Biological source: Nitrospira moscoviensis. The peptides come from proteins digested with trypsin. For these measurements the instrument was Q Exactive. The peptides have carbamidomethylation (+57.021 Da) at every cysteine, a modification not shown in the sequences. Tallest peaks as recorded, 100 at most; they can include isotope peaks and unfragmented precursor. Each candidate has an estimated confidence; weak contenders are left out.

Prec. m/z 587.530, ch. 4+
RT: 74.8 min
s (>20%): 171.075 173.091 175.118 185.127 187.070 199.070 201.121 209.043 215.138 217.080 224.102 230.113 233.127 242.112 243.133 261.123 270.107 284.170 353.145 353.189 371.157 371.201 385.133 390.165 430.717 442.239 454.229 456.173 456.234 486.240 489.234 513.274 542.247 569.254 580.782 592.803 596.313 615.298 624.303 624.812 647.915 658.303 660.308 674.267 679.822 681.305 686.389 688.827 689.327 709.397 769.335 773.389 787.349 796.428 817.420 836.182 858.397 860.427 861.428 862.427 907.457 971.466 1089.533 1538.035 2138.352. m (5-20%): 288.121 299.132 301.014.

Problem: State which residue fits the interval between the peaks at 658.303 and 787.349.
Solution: The residue matching the gap of 129.046 is glutamate (E), residue mass 129.043.

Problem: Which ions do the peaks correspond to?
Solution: y2 284.17 | y3 371.20 | y4 442.24 | y5 513.27 | y6 660.31 | y7 773.39 | y8 860.43 | y8++ 430.72 | y10 1089.53 | y11++ 580.78 | y12++ 624.30 | y13++ 688.83 | b2 185.13 | b7 658.30 | b8 787.35 | b10 971.47 | y3-H2O 353.19 | y6-CH4SO 596.31 | y7-CH4SO 709.40 | y8-CH4SO 796.43 | y9-NH3++ 486.24 | y12-H2O++ 615.30 | y13-H2O++ 679.82 | b5-H2O 454.23 | b6-H2O 569.25 | b8-H2O 769.34 | int. AT 173.09 | int. EG 187.07 | int. TD-H2O 199.07 | int. SL 201.12 | int. LE-CO 215.14 | int. TD 217.08 | int. TQ 230.11 | int. LE 243.13 | int. LM(ox) 261.12 | y8 13C 861.43 | y8 13C2 862.43

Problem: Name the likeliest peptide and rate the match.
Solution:
- ALEGTDAEAIESATQSLM(ox)AASHK - confident

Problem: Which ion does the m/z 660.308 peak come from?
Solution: m/z 660.308 is y6: the last 6 residues (MAASHK), charge 1+.

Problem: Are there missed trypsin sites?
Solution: Count: 0.

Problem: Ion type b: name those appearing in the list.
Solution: b2, b7, b8 and b10.